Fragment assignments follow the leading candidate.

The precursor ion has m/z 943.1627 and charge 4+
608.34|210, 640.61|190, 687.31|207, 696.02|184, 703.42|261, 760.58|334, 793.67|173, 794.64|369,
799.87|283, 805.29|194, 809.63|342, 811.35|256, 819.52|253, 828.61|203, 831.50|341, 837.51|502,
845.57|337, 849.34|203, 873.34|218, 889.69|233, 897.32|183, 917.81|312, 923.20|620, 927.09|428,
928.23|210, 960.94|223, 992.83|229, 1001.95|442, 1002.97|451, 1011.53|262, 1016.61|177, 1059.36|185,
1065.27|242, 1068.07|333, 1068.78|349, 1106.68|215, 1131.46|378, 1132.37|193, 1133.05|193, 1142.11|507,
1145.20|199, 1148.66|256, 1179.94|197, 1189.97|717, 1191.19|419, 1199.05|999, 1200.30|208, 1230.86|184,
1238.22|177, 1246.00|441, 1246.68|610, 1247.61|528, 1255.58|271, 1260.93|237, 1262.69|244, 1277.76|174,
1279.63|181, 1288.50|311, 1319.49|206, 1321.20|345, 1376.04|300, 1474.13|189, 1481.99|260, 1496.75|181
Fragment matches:
b12^2	696.02
y6	703.42
y21^3	831.50
b8	873.34
y7	889.69
b25^3	960.94
y19^2	1133.05
b20^2	1145.20
y20^2	1189.97
y21^2	1246.68
y10	1262.69
b24^2	1376.04
Sequence: KTGDEEVNQEFINMNESDAHAFDEEWQSEVLK picked at isotope +1
Confidence: weak
Competing matches: KTGDEEVNQ[Deamidated]EFINMNESDAHAFDEEWQSEVLK, very weak; KTGDEEVN[Deamidated]QEFINMNESDAHAFDEEWQSEVLK, very weak

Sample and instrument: Sample source (organism): Homo sapiens. Cleaved with trypsin. Mass spectrometer LTQ Orbitrap Velos, fragmentation CID. Expect fragment mass errors of up to 0.5 m/z.